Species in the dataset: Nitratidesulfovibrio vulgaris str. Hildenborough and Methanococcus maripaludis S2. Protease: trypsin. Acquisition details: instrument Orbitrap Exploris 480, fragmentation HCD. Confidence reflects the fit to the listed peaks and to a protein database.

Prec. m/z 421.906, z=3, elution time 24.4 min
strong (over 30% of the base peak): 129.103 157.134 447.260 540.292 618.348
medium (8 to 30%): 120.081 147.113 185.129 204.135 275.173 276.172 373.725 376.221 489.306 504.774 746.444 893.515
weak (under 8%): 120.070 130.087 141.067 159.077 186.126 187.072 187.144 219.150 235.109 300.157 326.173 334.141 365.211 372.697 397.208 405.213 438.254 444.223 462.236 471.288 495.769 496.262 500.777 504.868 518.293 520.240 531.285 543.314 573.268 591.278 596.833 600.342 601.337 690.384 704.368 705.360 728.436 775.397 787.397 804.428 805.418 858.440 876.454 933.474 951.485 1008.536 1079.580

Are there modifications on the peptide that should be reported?
No, nothing to report.

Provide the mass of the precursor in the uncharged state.
1262.696 Da, found by subtracting 1.00728 from the m/z and multiplying the difference by 3.

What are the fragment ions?
147.113 is y1 | 204.135 is y2 | 275.173 is y3 | 376.221 is y4 | 489.306 is y5 | 618.348 is y6 | 746.444 is y7 | 373.725 is y7^2 | 893.515 is y8 | 447.260 is y8^2 | 1008.536 is y9 | 504.774 is y9^2 | 1079.580 is y10 | 540.292 is y10^2 | 596.833 is y11^2 | 185.129 is b2 | 775.397 is b7 | 129.103 is y1-H2O | 130.087 is y1-NH3 | 186.126 is y2-H2O | 600.342 is y6-H2O | 728.436 is y7-H2O | 365.211 is y7-NH3^2 | 438.254 is y8-H2O^2 | 495.769 is y9-H2O^2 | 496.262 is y9-NH3^2 | 531.285 is y10-H2O^2 | 157.134 is a2 | 159.077 is internal AD-CO | 187.072 is internal AD | 276.172 is internal FK | 300.157 is internal IAD | 334.141 is internal ADF | 405.213 is internal FKE | 462.236 is internal ADFK | 520.240 is internal DFKE | 120.081 is immonium F

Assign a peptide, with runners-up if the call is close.
AIADFKELTAGK, 99%